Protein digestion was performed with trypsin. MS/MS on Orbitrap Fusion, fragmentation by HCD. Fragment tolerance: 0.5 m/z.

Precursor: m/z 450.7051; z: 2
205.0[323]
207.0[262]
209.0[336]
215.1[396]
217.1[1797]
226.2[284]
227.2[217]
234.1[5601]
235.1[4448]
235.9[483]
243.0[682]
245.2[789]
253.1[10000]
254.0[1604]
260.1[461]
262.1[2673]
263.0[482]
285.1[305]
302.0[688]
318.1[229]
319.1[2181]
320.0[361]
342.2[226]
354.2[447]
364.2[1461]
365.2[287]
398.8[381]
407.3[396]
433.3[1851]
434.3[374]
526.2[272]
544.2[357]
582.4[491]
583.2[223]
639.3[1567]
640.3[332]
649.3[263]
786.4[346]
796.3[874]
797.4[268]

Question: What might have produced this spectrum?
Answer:
  NFGMPTPH (secure)

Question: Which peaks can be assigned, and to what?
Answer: 217.1 is y4-H2O^2; 226.2 is y4^2; 234.1 is a2; 245.2 is b2-NH3; 253.1 is y2; 262.1 is b2; 302.0 is b3-NH3; 319.1 is b3; 354.2 is y3; 433.3 is y4-H2O; 434.3 is y4-H2O+i; 582.4 is y5; 583.2 is y5+i; 639.3 is y6; 640.3 is y6+i; 786.4 is y7

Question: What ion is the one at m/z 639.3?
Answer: The signal at m/z 639.3 is annotated y6: the last 6 residues (GMPTPH), charge 1+.

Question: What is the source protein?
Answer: Acetyl-coenzyme A carboxylase carboxyl transferase subunit alpha, chloroplastic (CAC3, Q9LD43), residues 220 to 227; number of other genes with the same peptide: 1.

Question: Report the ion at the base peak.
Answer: The ion y2 accounts for m/z 253.1: the last 2 residues (PH), charge 1+.